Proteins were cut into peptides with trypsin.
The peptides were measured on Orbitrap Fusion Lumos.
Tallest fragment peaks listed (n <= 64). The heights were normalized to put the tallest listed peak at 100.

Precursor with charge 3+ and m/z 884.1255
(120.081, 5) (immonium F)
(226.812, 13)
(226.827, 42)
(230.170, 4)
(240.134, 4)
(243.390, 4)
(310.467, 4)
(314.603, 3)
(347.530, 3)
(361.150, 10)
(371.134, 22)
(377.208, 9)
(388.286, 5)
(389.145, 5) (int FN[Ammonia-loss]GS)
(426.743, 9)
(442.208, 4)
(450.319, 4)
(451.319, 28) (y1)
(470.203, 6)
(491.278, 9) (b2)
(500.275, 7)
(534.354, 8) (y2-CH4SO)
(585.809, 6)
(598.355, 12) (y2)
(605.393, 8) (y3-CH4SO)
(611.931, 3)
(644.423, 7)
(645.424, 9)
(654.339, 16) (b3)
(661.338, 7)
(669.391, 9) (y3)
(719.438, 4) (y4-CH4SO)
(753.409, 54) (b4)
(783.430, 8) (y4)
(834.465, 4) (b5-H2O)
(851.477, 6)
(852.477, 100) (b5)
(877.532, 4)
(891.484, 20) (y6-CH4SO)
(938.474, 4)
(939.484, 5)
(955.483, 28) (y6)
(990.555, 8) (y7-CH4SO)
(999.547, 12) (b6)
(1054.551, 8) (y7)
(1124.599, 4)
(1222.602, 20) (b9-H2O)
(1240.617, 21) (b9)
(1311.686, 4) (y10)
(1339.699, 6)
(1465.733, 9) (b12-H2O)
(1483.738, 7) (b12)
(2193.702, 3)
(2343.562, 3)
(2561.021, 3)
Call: [TMTpro]-ADYVVFN[Ammonia-loss]GSVGSLVGDNAM[Oxidation]K[TMTpro], probability 0.55 / other, probability 0.45